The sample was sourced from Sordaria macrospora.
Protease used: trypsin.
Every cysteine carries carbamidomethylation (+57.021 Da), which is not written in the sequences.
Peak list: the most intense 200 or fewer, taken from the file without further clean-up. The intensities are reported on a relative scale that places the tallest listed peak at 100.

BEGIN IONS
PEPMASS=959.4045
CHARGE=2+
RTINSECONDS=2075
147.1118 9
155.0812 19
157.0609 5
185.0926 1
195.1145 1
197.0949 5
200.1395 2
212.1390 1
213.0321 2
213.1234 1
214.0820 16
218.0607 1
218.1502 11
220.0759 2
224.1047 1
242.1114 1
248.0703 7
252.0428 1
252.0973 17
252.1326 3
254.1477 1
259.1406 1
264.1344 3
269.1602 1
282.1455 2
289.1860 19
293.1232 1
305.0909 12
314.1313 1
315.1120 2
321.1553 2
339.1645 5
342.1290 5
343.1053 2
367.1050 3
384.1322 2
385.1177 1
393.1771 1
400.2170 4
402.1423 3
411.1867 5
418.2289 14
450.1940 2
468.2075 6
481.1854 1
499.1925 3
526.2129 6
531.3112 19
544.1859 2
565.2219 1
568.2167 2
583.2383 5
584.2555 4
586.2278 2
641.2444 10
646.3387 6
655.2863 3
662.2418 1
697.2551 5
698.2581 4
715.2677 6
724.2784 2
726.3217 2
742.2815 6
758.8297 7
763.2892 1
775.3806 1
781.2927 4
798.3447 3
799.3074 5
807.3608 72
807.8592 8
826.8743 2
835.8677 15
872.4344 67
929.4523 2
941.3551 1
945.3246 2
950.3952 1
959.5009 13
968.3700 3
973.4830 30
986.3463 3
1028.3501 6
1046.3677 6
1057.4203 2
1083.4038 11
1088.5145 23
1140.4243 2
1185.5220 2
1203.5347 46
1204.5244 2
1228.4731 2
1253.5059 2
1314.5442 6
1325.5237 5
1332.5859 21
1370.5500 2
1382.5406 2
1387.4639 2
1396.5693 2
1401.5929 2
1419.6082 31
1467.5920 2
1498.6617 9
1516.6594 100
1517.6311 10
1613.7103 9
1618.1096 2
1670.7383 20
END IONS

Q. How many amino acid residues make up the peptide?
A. It contains 18 residues.

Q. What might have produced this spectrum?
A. SCGPPSEDDTPEDLEAAK [99%]

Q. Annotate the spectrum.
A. y1 at 147.1118, int(GP) at 155.0812, int(PS) at 185.0926, y2-H2O at 200.1395, int(CG) at 218.0607, y2 at 218.1502, a2 at 220.0759, b2 at 248.0703, int(GPP) at 252.1326, int(PPS-H2O) at 264.1344, int(PPS) at 282.1455, y3 at 289.1860, b3 at 305.0909, int(PSE) at 314.1313, int(CGP) at 315.1120, int(GPPS) at 339.1645, int(PED) at 342.1290, b4-H2O at 384.1322, y4-H2O at 400.2170, b4 at 402.1423, int(PPSE) at 411.1867, y4 at 418.2289, b5-H2O at 481.1854, b5 at 499.1925, int(PPSED) at 526.2129, y5 at 531.3112, int(PSEDD) at 544.1859, b6-H2O at 568.2167, int(PEDLE) at 584.2555, b6 at 586.2278, y6 at 646.3387, b7-H2O at 697.2551, b7-H2O iso1 at 698.2581, b7 at 715.2677, y14 2+ at 758.8297, y7 at 775.3806, y15-H2O 2+ at 798.3447, y15 2+ at 807.3608, y15 2+ iso1 at 807.8592, y16-H2O 2+ at 826.8743, y16 2+ at 835.8677, y8 at 872.4344, b9 at 945.3246, precursor-H2O 2+ at 950.3952, y9 at 973.4830, b10-H2O at 1028.3501, b10 at 1046.3677, y10 at 1088.5145, y11-H2O at 1185.5220, y11 at 1203.5347, y12 at 1332.5859, y13-H2O at 1401.5929, y13 at 1419.6082, y14-H2O at 1498.6617, y14 at 1516.6594, y15 at 1613.7103, y16 at 1670.7383

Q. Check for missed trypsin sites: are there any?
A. No missed cleavages.

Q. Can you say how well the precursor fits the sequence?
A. The expected m/z is 959.4046, making the error -0.1 ppm.

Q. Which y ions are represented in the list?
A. y1, y2, y3, y4, y5, y6, y7, y8, y9, y10, y11, y12, y13, y14, y15 and y16.